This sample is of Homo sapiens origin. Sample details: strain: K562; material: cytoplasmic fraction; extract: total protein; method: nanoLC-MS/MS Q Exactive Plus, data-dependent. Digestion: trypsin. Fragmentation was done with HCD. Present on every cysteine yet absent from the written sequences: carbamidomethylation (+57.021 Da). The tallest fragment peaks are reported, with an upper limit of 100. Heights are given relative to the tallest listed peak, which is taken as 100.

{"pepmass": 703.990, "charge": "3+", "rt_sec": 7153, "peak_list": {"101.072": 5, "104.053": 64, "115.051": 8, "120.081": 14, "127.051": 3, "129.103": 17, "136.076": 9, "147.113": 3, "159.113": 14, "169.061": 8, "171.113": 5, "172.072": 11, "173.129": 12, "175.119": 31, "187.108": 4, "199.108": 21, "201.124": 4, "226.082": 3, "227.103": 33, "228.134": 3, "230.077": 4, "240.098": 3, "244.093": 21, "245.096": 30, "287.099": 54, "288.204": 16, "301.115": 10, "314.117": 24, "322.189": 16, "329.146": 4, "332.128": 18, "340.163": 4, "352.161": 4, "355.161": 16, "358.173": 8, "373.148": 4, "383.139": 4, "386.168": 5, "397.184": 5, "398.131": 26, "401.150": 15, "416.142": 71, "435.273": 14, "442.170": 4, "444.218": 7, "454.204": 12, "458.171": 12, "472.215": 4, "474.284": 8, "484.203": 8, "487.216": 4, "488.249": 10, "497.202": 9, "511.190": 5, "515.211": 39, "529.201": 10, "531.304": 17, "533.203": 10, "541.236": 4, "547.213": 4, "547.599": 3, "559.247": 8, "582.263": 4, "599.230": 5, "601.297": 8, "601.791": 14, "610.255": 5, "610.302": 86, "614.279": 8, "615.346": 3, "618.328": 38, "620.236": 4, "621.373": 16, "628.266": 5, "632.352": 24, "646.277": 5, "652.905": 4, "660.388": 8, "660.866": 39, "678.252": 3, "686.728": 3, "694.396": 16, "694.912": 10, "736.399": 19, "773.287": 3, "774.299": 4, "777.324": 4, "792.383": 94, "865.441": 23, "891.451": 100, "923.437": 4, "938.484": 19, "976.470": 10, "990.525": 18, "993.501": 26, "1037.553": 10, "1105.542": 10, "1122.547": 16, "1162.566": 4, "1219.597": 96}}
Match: [Carbamyl]-AMSSGGSGGGVPEQEDSVLFR
Chance of being right: 0.99
PTMs: carbamylation on the N-terminus
Share of listed intensity explained: 32%
Bonds covered: 11 of 20
Organism: Homo sapiens
Ions assigned: imm. Q = 101.072 | imm. M = 104.053 | b1 = 115.051 | imm. F = 120.081 | int. GGG = 172.072 | y1 = 175.119 | y2 = 322.189 | int. PEQ = 355.161 | y3 = 435.273 | int. PEQE = 484.203 | y8-H2O^2 = 488.249 | int. PEQED = 599.230 | y10-H2O^2 = 601.297 | y10-NH3^2 = 601.791 | y10^2 = 610.302 | y5 = 621.373 | b8 = 678.252 | y6 = 736.399 | y7 = 865.441 | y8-NH3 = 976.470 | y8 = 993.501 | y9 = 1122.547 | y10 = 1219.597